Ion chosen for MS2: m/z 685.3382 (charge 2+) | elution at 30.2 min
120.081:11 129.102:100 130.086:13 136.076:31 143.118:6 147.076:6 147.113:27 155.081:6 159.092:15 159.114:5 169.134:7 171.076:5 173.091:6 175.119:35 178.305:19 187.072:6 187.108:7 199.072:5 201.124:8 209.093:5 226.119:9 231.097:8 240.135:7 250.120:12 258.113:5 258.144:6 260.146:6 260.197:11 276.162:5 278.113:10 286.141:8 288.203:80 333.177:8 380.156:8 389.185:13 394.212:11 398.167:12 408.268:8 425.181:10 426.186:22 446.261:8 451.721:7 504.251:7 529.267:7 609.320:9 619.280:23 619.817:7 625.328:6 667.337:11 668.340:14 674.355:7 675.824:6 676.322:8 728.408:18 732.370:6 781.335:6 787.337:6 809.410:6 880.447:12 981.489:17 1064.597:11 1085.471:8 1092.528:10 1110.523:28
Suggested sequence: unassigned

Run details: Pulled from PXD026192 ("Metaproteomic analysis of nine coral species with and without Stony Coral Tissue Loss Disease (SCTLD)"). Experimental condition: organism: Pseudodiploria clivosa; material: coral nubbin (tissue with skeleton). Digestion of the proteins employed trypsin. Analysis was carried out on Orbitrap Fusion Lumos.